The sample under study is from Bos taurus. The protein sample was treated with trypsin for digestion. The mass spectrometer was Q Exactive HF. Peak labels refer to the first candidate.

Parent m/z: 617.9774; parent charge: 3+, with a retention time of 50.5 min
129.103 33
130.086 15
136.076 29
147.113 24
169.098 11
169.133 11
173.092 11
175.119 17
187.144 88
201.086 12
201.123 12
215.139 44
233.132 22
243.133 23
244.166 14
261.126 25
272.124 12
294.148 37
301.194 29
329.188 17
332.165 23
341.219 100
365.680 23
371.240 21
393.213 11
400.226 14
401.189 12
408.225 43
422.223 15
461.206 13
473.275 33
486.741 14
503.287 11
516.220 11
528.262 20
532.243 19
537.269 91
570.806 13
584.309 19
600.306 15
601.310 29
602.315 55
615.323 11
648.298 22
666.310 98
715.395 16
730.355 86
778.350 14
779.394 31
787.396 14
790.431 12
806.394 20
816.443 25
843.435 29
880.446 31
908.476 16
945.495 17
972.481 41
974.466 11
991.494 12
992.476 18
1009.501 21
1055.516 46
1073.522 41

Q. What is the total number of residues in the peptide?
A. Residue count: 16.

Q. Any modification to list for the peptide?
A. Yes, as follows: oxidation on M5 and oxidation on M15.

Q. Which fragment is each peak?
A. 147.11 (y(1) +K); 294.15 (y(2) +M(ox)); 393.21 (y(3) +V); 537.27 (y(5) +GS); 666.31 (y(6) +E); 779.39 (y(7) +I); 880.45 (y(8) +T); 215.14 (b(2) +TI); 371.24 (b(3) +R); 615.32 (b(5) +PM(ox)); 730.36 (b(6) +D); 365.68 (b(6)(2+)); 843.44 (b(7) +I); 422.22 (b(7)(2+)); 972.48 (b(8) +E); 486.74 (b(8)(2+)); 1073.52 (b(9) +T); 129.10 (y(1)-H2O); 130.09 (y(1)-NH3); 602.32 (y(6)-CH4SO); 648.30 (y(6)-H2O); 715.40 (y(7)-CH4SO); 816.44 (y(8)-CH4SO); 908.48 (b(8)-CH4SO); 1055.52 (b(9)-H2O); 528.26 (b(9)-H2O(2+)); 187.14 (a(2)); 243.13 (internal IE); 516.22 (internal RPM(ox)D)

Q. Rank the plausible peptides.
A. TIRPM(ox)DIETIEGSVM(ox)K 0.99

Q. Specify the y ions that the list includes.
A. y1, y2, y3, y5, y6, y7 and y8.